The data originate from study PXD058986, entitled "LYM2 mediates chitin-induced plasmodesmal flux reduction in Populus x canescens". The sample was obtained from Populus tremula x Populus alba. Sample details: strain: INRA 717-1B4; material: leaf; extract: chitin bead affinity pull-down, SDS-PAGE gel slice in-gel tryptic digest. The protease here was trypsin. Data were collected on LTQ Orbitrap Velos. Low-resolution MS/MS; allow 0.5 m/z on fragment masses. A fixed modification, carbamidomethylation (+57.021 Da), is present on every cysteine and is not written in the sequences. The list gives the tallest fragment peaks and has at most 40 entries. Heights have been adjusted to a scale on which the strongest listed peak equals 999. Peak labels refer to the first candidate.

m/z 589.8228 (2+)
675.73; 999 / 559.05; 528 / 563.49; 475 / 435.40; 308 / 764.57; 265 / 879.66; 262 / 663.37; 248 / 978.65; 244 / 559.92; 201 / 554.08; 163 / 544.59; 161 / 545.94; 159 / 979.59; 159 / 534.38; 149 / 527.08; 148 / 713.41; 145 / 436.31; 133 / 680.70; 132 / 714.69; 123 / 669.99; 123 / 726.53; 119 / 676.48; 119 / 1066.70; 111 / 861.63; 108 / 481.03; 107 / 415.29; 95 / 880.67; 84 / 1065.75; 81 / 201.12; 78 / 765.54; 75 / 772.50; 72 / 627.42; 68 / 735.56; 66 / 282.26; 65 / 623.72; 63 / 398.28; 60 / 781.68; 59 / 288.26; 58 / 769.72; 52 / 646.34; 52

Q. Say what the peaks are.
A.
288.26,y2+ +LR
435.40,y3+ +F
534.38,y4+ +V
663.37,y5+ +E
764.57,y6+ +T
879.66,y7+ +D
978.65,y8+ +V
1065.75,y9+ +S
201.12,b2+ +IS
415.29,b4+ +VD
646.34,y5-NH3+
861.63,y7-H2O+
481.03,y8-H2O++
282.26,b3-H2O+
398.28,b4-NH3+
627.42,b6-H2O+
726.53,b7-H2O+
765.54,y6+ iso1
880.67,y7+ iso1
979.59,y8+ iso1

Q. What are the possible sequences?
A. ISVDTEVFLR, probability 99%